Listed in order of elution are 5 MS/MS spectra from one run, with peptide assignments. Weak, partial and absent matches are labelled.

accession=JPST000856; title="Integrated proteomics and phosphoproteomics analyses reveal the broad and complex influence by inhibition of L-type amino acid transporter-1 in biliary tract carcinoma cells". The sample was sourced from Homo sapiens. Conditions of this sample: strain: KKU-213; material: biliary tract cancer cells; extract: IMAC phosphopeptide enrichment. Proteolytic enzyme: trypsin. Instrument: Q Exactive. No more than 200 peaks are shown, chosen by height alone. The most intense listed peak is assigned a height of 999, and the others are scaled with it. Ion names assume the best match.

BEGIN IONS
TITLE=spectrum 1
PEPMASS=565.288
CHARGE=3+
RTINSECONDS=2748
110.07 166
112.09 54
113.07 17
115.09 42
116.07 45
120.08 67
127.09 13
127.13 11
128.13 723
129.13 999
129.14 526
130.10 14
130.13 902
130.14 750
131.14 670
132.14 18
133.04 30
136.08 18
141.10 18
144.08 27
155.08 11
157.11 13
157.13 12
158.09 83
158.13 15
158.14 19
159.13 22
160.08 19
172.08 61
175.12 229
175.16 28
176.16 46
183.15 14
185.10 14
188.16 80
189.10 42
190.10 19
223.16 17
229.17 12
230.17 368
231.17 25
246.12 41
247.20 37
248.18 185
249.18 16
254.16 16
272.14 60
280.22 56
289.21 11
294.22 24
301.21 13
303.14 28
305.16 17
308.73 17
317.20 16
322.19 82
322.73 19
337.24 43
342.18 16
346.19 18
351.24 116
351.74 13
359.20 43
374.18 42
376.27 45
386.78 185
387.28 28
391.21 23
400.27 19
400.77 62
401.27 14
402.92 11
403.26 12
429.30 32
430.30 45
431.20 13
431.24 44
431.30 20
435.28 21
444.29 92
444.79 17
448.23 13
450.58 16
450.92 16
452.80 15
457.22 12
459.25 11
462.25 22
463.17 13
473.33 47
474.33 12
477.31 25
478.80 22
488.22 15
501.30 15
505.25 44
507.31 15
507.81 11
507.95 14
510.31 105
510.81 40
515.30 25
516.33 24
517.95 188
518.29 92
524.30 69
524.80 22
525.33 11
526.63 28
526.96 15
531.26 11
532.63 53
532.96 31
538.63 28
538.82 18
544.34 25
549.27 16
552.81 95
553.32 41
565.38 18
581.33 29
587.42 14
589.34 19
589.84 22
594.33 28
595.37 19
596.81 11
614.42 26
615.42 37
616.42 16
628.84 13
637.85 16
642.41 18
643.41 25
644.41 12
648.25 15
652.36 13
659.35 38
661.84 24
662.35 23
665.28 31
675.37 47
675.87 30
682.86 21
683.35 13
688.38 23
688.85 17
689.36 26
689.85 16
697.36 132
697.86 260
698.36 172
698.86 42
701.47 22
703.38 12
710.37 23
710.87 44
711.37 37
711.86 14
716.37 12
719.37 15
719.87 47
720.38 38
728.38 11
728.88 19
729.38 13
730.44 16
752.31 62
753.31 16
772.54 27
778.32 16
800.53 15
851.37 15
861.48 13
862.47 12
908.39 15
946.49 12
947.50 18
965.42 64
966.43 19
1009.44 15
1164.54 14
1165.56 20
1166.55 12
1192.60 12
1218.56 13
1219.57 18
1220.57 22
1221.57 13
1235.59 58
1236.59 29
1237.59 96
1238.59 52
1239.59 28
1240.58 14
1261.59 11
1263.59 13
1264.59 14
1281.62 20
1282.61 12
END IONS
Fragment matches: y1 +R 175.12; y2 +F 322.19; b1 +[TMT6plex]-K[TMT6plex] 587.42; b1++ 294.22; b2++ +G 322.73; b3 +G 701.47; b3++ 351.24; b4 +V 800.53; b4++ 400.77; b5++ +S 444.29; b6++ +C[Carbamidomethyl] 524.30; b7++ +G 552.81; y1-H2O 157.11; y1-NH3 158.09; y2-NH3 305.16; y3-H3PO4 391.21; y5-H3PO4 549.27; b5-H2O++ 435.28; b6-H2O++ 515.30; b8-H2O++ 594.33; b9-H3PO4++ 637.85; a4 772.54; precursor-H3PO4+++ 532.63; imm(R-NH3) 112.09; imm(F) 120.08; imm(C(cam)) 133.04; intact tag 230.17; tag reporter 127.13; tag reporter 128.13; tag reporter 129.13; tag reporter 129.14; tag reporter 130.13; tag reporter 130.14; tag reporter 131.14; tag reporter 13C 132.14; intact tag 13C 231.17; b3++ 13C 351.74; b4++ 13C 401.27; b5++ 13C 444.79; b6++ 13C 524.80; precursor-H3PO4+++ 13C 532.96; b7++ 13C 553.32
Potential peptides:
* [TMT6plex]-K[TMT6plex]GGVSC[Carbamidomethyl]GTS[Phospho]FR (70%)
* [TMT6plex]-K[TMT6plex]GGVSC[Carbamidomethyl]GT[Phospho]SFR (25%)

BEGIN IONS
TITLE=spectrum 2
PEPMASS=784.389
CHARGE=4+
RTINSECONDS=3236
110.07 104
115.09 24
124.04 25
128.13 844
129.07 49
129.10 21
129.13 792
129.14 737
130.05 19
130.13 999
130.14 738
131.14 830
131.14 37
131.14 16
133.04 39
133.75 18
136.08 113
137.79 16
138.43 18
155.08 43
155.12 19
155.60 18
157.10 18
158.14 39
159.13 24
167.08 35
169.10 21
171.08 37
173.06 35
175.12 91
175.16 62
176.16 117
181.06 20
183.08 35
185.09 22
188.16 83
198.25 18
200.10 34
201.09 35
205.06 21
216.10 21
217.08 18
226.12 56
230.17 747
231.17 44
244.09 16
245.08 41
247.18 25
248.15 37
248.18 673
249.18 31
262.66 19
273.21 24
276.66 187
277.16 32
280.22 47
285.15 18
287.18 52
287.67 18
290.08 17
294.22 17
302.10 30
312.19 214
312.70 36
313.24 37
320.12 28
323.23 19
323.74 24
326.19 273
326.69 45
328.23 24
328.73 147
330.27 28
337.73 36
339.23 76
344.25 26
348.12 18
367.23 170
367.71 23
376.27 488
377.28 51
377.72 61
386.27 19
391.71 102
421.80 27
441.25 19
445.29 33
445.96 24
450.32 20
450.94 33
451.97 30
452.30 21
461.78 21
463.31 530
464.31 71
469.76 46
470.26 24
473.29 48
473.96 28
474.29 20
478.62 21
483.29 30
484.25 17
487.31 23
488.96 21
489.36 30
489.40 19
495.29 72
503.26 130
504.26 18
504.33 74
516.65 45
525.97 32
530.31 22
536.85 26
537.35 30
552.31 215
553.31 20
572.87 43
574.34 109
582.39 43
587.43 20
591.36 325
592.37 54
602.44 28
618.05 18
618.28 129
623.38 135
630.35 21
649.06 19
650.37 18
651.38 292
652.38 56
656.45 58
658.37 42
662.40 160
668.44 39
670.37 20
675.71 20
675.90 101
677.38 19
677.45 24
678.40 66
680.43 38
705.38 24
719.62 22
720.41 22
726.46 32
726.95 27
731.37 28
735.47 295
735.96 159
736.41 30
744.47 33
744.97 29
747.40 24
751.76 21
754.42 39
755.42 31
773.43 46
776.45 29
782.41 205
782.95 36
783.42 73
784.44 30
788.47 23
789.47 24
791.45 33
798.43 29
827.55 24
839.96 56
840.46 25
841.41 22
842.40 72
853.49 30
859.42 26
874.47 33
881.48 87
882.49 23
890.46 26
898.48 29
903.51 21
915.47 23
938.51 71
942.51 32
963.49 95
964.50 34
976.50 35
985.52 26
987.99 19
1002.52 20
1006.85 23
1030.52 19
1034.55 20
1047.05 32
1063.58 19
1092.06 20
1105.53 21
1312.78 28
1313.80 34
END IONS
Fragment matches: y1 +K[TMT6plex] 376.27; y2 +S 463.31; y3 +Q 591.36; y4 +A 662.40; y5 +E 791.45; y7 +GD 963.49; b1 +[TMT6plex]-H 367.23; b2 +Q 495.29; b2++ 248.15; b3 +G 552.31; b3++ 276.66; b4 +V 651.38; b4++ 326.19; b5 +M 782.41; b5++ 391.71; b6 +V 881.48; b6++ 441.25; b7 +G 938.51; b7++ 469.76; y2-H2O 445.29; y3-NH3 574.34; y3-H2O++ 287.18; y3-NH3++ 287.67; y5-H2O 773.43; y14-H3PO4++ 976.50; b14-H3PO4++ 987.99; a1 339.23; a4 623.38; a5 754.42; a6 853.49; int GV-CO 129.10; int GV 157.10; int GD 173.06; int EA-H2O 183.08; int AQ 200.10; int EA 201.09; int GM[Oxidation] 205.06; int QS 216.10; int DE-CO 217.08; int DE 245.08; int QGV 285.15; int GDE 302.10; int K[TMT6plex]D 473.29; int GQK[TMT6plex]D 658.37; imm(H) 110.07; imm(Y) 136.08; intact tag 230.17; tag reporter 128.13; tag reporter 129.13; tag reporter 129.14; tag reporter 130.13; tag reporter 130.14; tag reporter 131.14; tag reporter 131.14; tag reporter 131.14; intact tag 13C 231.17; b3++ 13C 277.16; b4++ 13C 326.69; y1 13C 377.28; y2 13C 464.31; b7++ 13C 470.26; int K[TMT6plex]D 13C 474.29; b3 13C 553.31; y3 13C 592.37; b4 13C 652.38; a5 13C 755.42; b5 13C 783.42; b6 13C 882.49; y7 13C 964.50
Potential peptides:
* [TMT6plex]-HQGVMVGM[Oxidation]GQK[TMT6plex]DS[Phospho]YVGDEAQSK[TMT6plex] (85%)
* [TMT6plex]-HQGVMVGM[Oxidation]GQK[TMT6plex]DSY[Phospho]VGDEAQSK[TMT6plex] (10%)
Monoisotopic mass: 3133.5182 Da
Share of listed intensity explained: 66%

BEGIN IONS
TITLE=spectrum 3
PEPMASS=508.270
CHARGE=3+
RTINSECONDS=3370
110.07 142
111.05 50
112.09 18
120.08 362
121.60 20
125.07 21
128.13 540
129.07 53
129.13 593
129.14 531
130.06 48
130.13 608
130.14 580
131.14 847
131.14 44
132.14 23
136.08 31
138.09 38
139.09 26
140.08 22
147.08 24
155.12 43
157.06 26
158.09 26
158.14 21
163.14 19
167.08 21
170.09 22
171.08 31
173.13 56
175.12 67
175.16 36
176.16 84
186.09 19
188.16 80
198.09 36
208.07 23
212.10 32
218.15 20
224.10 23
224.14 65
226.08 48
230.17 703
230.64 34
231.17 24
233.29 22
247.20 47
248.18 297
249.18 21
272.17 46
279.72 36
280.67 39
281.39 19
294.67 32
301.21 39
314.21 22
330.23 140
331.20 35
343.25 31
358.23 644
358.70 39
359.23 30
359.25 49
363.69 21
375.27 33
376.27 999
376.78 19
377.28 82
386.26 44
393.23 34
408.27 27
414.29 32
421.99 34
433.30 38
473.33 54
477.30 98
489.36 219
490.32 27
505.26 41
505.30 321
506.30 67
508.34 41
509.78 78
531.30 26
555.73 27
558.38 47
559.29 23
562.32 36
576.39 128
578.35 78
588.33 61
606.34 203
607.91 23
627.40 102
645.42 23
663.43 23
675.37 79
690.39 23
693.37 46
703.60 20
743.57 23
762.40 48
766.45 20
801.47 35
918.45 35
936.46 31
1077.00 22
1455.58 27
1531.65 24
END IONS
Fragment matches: y1 +K[TMT6plex] 376.27; y2 +I 489.36; y3 +S 576.39; y4 +S 663.43; b1 +[TMT6plex]-Q 358.23; b2 +F 505.30; b3 +T 606.34; b4 +S 693.37; y1-NH3 359.25; y3-H2O 558.38; y4-H2O 645.42; b3-H2O 588.33; b4-H2O 675.37; b5-H3PO4 762.40; b7-H3PO4 936.46; a1 330.23; a2 477.30; a3 578.35; imm(F) 120.08; intact tag 230.17; tag reporter 128.13; tag reporter 129.13; tag reporter 129.14; tag reporter 130.13; tag reporter 130.14; tag reporter 131.14; tag reporter 131.14; tag reporter 13C 132.14; intact tag 13C 231.17; b1 13C 359.23; y1 13C 377.28; b2 13C 506.30
Potential peptides:
* [TMT6plex]-QFTSS[Phospho]SSIK[TMT6plex] (85%)
* [TMT6plex]-QFTSSS[Phospho]SIK[TMT6plex] (10%)
Monoisotopic mass: 1521.7846 Da
Share of listed intensity explained: 73%

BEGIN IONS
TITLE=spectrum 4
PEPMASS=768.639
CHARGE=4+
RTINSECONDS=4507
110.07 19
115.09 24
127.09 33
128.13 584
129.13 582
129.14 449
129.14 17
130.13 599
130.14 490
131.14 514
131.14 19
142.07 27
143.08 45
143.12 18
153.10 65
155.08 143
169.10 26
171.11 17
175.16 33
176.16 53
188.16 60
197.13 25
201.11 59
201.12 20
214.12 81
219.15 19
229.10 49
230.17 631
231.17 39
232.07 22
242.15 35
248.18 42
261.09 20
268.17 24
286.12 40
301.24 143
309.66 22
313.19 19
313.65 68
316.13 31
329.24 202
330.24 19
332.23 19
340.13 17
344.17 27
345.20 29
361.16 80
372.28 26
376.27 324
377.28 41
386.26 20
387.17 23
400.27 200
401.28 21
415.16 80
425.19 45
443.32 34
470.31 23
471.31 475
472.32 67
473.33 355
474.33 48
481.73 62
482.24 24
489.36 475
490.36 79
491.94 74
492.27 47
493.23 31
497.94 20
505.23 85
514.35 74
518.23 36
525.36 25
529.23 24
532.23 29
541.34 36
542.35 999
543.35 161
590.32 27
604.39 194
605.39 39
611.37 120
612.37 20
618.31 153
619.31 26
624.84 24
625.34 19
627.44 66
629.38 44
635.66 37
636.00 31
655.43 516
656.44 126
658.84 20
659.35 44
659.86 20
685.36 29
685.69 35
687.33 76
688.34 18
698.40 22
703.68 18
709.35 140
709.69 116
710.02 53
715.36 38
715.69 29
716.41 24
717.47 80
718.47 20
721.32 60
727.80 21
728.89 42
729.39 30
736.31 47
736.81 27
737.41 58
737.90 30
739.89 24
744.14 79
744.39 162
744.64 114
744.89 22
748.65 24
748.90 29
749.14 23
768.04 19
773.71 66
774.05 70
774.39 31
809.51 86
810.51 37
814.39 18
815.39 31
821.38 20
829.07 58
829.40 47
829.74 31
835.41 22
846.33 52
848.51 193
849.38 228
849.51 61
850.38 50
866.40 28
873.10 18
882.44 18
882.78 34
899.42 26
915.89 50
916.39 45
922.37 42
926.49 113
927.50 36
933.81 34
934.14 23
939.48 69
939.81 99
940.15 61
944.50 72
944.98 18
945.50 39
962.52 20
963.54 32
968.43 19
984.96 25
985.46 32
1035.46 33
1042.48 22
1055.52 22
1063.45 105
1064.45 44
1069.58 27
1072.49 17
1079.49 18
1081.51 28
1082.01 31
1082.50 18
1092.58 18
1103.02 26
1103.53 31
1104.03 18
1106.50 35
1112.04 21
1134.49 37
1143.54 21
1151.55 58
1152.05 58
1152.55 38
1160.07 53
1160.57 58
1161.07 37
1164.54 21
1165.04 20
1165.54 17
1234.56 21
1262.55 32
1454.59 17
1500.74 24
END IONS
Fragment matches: y1 +K[TMT6plex] 376.27; y2 +I 489.36; y3 +D 604.39; y4 +I 717.47; y5 +M 848.51; y6 +D 963.54; y7 +E 1092.58; y8++ +R 624.84; b1 +[TMT6plex]-V 329.24; b2 +A 400.27; b3 +A 471.31; b4 +A 542.35; b5 +L 655.43; b7 +PG 809.51; b9 +ME 1069.58; b13 1500.74; b22+++ 899.42; y9-H3PO4++ 659.35; y10-H3PO4++ 737.41; y18-H3PO4++ 1160.07; a1 301.24; a2 372.28; a3 443.32; a4 514.35; a5 627.44; precursor-H3PO4++++ 744.14; int AA-CO 115.09; int PG-CO 127.09; int AA 143.08; int PG 155.08; int AAA 214.12; int ME 261.09; int LPG 268.17; int PGM 286.12; int PGME 415.16; intact tag 230.17; tag reporter 128.13; tag reporter 129.13; tag reporter 129.14; tag reporter 129.14; tag reporter 130.13; tag reporter 130.14; tag reporter 131.14; tag reporter 131.14; intact tag 13C 231.17; b1 13C 330.24; y1 13C 377.28; b2 13C 401.28; b3 13C 472.32; y2 13C 490.36; b4 13C 543.35; y3 13C 605.39; y8++ 13C 625.34; b5 13C 656.44; y9-H3PO4++ 13C 659.86; y4 13C 718.47; y10-H3PO4++ 13C 737.90; precursor-H3PO4++++ 13C 744.39; precursor-H3PO4++++ 13C2 744.64; precursor-H3PO4++++ 13C3 744.89; b7 13C 810.51; y5 13C 849.51; y18-H3PO4++ 13C 1160.57; y18-H3PO4++ 13C2 1161.07
Potential peptides:
* [TMT6plex]-VAAALPGMESTQDRS[Phospho]REDMIDIK[TMT6plex] (95%)
Monoisotopic mass: 3070.5234 Da
Share of listed intensity explained: 64%

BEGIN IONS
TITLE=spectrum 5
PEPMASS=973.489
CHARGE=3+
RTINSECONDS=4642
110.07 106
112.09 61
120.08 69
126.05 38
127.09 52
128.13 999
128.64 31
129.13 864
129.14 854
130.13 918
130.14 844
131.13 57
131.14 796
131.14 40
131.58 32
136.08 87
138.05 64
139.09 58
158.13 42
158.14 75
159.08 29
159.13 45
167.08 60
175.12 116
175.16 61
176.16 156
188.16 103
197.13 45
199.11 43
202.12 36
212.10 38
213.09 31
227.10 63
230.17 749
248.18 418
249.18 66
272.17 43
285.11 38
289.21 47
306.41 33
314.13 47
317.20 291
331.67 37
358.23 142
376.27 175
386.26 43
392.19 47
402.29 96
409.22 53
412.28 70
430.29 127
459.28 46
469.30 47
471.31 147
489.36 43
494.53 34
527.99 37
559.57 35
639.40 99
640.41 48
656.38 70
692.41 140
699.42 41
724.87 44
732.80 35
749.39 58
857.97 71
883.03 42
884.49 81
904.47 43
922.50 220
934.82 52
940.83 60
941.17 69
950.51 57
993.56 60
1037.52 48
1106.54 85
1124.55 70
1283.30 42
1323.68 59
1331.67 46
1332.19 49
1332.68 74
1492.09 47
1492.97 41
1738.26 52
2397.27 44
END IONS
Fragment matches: y1 +R 175.12; y3 +FS 409.22; y6 +GLL 692.41; y8 +TE 922.50; y9 +D 1037.52; b1 +[TMT6plex]-S 317.20; b2 +L 430.29; b4 +PE 656.38; b6 +LD 884.49; b11++ 857.97; y3-NH3 392.19; y10-H3PO4 1106.54; b2-H2O 412.28; b20-H3PO4++ 1323.68; a1 289.21; a2 402.29; precursor-H3PO4+++ 940.83; imm(R-NH3) 112.09; imm(F) 120.08; intact tag 230.17; tag reporter 128.13; tag reporter 129.13; tag reporter 129.14; tag reporter 130.13; tag reporter 130.14; tag reporter 131.13; tag reporter 131.14; tag reporter 131.14; precursor-H3PO4+++ 13C 941.17
Potential peptides:
* [TMT6plex]-SLPELDRDK[TMT6plex]SDS[Phospho]DTEGLLFSR (80%)
* [TMT6plex]-SLPELDRDK[TMT6plex]S[Phospho]DSDTEGLLFSR (15%)